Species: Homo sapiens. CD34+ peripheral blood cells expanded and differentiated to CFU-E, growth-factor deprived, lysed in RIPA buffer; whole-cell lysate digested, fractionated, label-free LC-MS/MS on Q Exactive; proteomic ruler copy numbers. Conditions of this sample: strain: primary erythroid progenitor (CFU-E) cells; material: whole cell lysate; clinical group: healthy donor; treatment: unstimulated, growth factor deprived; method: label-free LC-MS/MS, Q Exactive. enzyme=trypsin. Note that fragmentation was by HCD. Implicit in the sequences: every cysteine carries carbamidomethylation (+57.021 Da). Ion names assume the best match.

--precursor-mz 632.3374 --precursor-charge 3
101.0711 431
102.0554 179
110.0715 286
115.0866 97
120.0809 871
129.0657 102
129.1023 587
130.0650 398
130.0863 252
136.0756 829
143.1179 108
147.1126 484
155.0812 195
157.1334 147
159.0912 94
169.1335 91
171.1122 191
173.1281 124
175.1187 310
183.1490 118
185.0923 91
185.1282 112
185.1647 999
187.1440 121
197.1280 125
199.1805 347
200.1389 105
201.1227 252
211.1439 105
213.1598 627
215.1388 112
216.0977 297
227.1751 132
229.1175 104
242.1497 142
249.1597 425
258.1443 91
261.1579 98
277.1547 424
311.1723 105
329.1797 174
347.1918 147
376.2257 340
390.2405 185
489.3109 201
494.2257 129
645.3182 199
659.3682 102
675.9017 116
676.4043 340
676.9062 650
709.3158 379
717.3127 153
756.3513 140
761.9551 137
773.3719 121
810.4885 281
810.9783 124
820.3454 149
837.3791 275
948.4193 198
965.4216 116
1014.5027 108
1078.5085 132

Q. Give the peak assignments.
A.
* 147.1126 = y1 +K
* 347.1918 = y3 +AE
* 494.2257 = y4 +M[Oxidation]
* 709.3158 = y6 +SQ
* 837.3791 = y7 +Q
* 965.4216 = y8 +Q
* 1078.5085 = y9 +L
* 213.1598 = b2 +VL
* 376.2257 = b3 +Y
* 489.3109 = b4 +L
* 129.1023 = y1-H2O
* 130.0863 = y1-NH3
* 258.1443 = y2-H2O
* 329.1797 = y3-H2O
* 645.3182 = y6-CH4SO
* 773.3719 = y7-CH4SO
* 820.3454 = y7-NH3
* 948.4193 = y8-NH3
* 185.1647 = a2
* 390.2405 = internal LYL
* 101.0711 = imm Q
* 102.0554 = imm E
* 136.0756 = imm Y

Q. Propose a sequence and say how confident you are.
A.
1. VLYLLSQLQQSQM[Oxidation]AEK	0.99

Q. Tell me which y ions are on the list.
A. y1, y3, y4, y6, y7, y8 and y9.

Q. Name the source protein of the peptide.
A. Chromosome-associated kinesin KIF4A (KIF4A, O95239), residues 931 to 946.

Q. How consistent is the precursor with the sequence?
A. The m/z calculates to 632.3363, so the error is +1.8 ppm.